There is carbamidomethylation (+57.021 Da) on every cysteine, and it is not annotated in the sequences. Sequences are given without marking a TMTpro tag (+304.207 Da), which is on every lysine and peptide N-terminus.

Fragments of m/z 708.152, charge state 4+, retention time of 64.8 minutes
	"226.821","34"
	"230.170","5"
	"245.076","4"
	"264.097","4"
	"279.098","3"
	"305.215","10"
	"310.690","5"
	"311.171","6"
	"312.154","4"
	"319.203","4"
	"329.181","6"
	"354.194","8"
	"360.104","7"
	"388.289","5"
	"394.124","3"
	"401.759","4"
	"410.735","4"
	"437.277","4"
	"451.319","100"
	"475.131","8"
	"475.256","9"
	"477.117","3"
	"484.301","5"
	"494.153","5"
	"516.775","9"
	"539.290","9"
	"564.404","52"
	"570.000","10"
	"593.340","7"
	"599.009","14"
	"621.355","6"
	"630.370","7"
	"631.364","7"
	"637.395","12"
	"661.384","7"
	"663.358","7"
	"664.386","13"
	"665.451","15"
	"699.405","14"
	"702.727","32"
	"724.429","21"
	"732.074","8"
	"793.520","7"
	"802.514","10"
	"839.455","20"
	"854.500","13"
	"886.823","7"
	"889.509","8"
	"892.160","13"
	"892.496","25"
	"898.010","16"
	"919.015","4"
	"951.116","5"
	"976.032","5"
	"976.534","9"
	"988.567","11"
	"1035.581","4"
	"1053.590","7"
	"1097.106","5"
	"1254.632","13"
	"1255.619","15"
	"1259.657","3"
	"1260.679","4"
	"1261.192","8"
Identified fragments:
| m/z | ion |
|---|---|
| 305.215 | cleaved tag |
| 310.690 | y2-NH3++ |
| 312.154 | PVD internal |
| 319.203 | y2++ |
| 451.319 | y1 |
| 484.301 | b7+++ |
| 570.000 | b9+++ |
| 599.009 | b10+++ |
| 631.364 | b11+++ |
| 637.395 | y2 |
| 664.386 | b12+++ |
| 702.727 | b13+++ |
| 724.429 | y3 |
| 839.455 | y4 |
| 854.500 | b9++ |
| 889.509 | b10-NH3++ |
| 898.010 | b10++ |
| 1035.581 | y6 |
| 1053.590 | b13++ |
| 1097.106 | b14++ |
Plausible peptides:
1. SRIDKLEQESPVDSWK | 0.99
Modified residues: only the fixed ones; Formula: C107[13C]21H208N26[15N]6O38; Calculated monoisotopic mass: 2828.5854 Da; Explained intensity: 43%; Bond coverage: 8 of 15; Source protein: Regulatory protein (phcB, Q6MIS7); Residues: 167-182

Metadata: The sample material stems from Bdellovibrio bacteriovorus HD100. Sample conditions: strain: HD100 and K-12 MG1655; material: cell pellet; genotype: wild type; medium: Ca/HEPES buffer. Protease for the digest: trypsin. Instrument | Orbitrap Fusion Lumos.